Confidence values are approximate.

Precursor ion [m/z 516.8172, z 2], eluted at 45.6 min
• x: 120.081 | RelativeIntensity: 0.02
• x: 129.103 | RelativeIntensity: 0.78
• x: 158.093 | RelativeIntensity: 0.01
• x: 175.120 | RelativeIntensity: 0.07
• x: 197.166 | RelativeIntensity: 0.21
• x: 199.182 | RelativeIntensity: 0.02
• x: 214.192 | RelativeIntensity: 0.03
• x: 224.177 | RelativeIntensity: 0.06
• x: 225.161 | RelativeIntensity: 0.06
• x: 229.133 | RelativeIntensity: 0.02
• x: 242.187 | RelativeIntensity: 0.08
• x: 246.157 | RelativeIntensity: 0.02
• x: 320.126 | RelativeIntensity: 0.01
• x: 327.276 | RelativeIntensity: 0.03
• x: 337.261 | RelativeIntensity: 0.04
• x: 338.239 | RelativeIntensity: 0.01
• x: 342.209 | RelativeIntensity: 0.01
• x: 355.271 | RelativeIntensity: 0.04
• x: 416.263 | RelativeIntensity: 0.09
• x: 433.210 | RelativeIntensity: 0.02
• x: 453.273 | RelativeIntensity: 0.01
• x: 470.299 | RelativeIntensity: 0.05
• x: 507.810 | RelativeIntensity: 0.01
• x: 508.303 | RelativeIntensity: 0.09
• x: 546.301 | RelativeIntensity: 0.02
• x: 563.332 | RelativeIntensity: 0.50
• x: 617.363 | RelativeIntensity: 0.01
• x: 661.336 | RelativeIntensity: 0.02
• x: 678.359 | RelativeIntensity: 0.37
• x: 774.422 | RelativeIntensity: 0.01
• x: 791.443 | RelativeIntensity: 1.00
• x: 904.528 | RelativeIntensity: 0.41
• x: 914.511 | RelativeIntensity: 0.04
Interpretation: KILDFGLAR - long shot or KLIDFGLAR - long shot or KIIDFGLAR - long shot
The sequence fits with Ile and with Leu.
Fragment matches (first sequence):
• x: 120.081 | RelativeIntensity: 0.02 | annotation: immonium F
• x: 129.103 | RelativeIntensity: 0.78 | annotation: ?
• x: 158.093 | RelativeIntensity: 0.01 | annotation: y1-NH3
• x: 175.120 | RelativeIntensity: 0.07 | annotation: y1
• x: 197.166 | RelativeIntensity: 0.21 | annotation: ?
• x: 199.182 | RelativeIntensity: 0.02 | annotation: ?
• x: 214.192 | RelativeIntensity: 0.03 | annotation: a2
• x: 224.177 | RelativeIntensity: 0.06 | annotation: b2-H2O
• x: 225.161 | RelativeIntensity: 0.06 | annotation: b2-NH3
• x: 229.133 | RelativeIntensity: 0.02 | annotation: y2-NH3
• x: 242.187 | RelativeIntensity: 0.08 | annotation: b2
• x: 246.157 | RelativeIntensity: 0.02 | annotation: y2
• x: 320.126 | RelativeIntensity: 0.01 | annotation: DFG internal
• x: 327.276 | RelativeIntensity: 0.03 | annotation: a3
• x: 337.261 | RelativeIntensity: 0.04 | annotation: b3-H2O
• x: 338.239 | RelativeIntensity: 0.01 | annotation: ?
• x: 342.209 | RelativeIntensity: 0.01 | annotation: ?
• x: 355.271 | RelativeIntensity: 0.04 | annotation: b3
• x: 416.263 | RelativeIntensity: 0.09 | annotation: y4
• x: 433.210 | RelativeIntensity: 0.02 | annotation: LDFG internal
• x: 453.273 | RelativeIntensity: 0.01 | annotation: b4-NH3
• x: 470.299 | RelativeIntensity: 0.05 | annotation: b4
• x: 507.810 | RelativeIntensity: 0.01 | annotation: parent-H2O++
• x: 508.303 | RelativeIntensity: 0.09 | annotation: parent-NH3++
• x: 546.301 | RelativeIntensity: 0.02 | annotation: y5-NH3
• x: 563.332 | RelativeIntensity: 0.50 | annotation: y5
• x: 617.363 | RelativeIntensity: 0.01 | annotation: b5
• x: 661.336 | RelativeIntensity: 0.02 | annotation: y6-NH3
• x: 678.359 | RelativeIntensity: 0.37 | annotation: y6
• x: 774.422 | RelativeIntensity: 0.01 | annotation: y7-NH3
• x: 791.443 | RelativeIntensity: 1.00 | annotation: y7
• x: 904.528 | RelativeIntensity: 0.41 | annotation: y8
• x: 914.511 | RelativeIntensity: 0.04 | annotation: ?

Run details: Sample source (organism): Homo sapiens. Ions fragmented via HCD.